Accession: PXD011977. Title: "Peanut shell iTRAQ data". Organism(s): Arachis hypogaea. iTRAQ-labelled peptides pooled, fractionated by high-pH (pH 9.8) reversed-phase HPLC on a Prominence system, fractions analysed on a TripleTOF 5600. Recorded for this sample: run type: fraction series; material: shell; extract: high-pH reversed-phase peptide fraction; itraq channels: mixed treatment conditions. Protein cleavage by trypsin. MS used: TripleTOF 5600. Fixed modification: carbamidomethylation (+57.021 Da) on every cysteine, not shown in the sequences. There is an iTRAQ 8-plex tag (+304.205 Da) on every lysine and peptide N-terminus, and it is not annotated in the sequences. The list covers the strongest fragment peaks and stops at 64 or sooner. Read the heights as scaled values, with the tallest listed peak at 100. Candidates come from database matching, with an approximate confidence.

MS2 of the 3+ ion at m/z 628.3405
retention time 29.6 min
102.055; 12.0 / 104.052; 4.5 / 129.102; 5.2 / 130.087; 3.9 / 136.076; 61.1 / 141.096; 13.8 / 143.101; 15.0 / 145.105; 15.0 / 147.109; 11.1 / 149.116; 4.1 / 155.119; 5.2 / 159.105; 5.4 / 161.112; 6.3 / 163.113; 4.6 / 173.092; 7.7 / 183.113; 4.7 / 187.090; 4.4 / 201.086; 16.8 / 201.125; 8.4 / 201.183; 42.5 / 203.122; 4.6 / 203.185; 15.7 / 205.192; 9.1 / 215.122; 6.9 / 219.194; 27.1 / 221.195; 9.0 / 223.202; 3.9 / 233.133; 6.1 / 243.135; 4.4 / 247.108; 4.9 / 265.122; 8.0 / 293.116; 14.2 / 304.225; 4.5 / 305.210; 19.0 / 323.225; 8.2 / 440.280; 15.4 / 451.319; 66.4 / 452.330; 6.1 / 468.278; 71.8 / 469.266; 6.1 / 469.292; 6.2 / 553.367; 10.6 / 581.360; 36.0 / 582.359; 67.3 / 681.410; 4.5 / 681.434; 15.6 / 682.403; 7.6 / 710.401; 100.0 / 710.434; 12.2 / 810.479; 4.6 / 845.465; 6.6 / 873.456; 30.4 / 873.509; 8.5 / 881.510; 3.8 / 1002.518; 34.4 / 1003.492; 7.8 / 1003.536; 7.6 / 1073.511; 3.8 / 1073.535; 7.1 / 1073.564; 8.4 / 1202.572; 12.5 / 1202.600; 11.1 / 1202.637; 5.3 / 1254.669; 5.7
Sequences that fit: {"YLEYEAEVMK": 0.99}
Modified residues: only the fixed ones
Calculated mass: 1882.0008 Da
Mass error: -0.6 ppm
Cleavages seen: 9 of 9
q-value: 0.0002
Precursor neutral mass: 1882.000 Da
Residues whose order the peaks leave open: none
Fragment assignments:
| m/z | ion |
|---|---|
| 710.401 | b3 |
| 468.278 | b1 |
| 582.359 | y2 |
| 451.319 | y1 |
| 136.076 | imm. Y |
| 581.360 | b2 |
| 1002.518 | b5 |
| 873.456 | b4 |
| 201.086 | int(EA) |
| 681.434 | y3 |
| 440.280 | a1 |
| 293.116 | int(EY) |
| 102.055 | imm. E |
| 1202.600 | b7 |
| 553.367 | a2 |
| 173.092 | int(EA-CO) |
| 682.403 | a3 |
| 1073.535 | b6 |
| 810.479 | y4 |
| 104.052 | imm. M |
| 243.135 | int(LE) |
| 881.510 | y5 |